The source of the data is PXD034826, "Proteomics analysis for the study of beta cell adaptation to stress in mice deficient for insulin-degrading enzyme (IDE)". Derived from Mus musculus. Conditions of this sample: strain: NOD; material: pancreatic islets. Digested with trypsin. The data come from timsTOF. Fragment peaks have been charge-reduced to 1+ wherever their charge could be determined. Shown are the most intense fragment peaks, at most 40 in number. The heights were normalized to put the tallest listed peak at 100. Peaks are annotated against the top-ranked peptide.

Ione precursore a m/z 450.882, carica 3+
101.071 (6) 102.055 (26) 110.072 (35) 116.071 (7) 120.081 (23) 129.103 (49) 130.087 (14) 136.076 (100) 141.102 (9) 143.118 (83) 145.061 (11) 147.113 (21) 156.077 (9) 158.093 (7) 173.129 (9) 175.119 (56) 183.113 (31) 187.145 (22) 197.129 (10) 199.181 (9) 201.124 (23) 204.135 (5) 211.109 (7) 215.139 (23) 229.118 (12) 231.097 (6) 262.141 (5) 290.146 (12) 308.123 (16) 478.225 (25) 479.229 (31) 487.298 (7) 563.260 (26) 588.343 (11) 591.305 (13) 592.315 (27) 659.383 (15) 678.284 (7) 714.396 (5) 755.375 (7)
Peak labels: 175.119: y1, 290.146: y2, 563.260: y4, 678.284: y5, 158.093: y1-NH3, 141.102: b2-H2O++, 143.118: a1, 102.055: imm(E)
Possible peptides:
1) [Carbamidomethyl]-LKTEGSDLC[Carbamidomethyl]DR: 30%